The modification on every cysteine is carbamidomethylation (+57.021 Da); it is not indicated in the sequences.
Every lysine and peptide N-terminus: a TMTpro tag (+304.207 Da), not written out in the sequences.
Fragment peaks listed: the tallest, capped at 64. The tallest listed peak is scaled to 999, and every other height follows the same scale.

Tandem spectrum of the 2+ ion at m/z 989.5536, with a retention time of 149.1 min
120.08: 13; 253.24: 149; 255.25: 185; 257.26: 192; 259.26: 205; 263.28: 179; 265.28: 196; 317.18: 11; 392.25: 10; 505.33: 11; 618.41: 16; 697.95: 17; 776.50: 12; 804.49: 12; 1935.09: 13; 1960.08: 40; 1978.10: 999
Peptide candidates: {"SLLWTETFMNK": "90%"}
Calculated monoisotopic mass: 1977.0891 Da
Bond coverage: 4 of 10
Order taken from the database: T5-K11
Ions assigned: 392.25 (b1), 505.33 (b2), 618.41 (b3), 804.49 (b4), 776.50 (a4), 1978.10 (p), 120.08 (imm F)

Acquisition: The sample is from Cricetulus griseus. Sample conditions: run type: fraction series; strain: CHO-K1 GS; material: cells; extract: tryptic peptides, high pH reversed-phase fraction; fraction: fraction 4. The digest was prepared with trypsin. Data were collected on timsTOF Pro.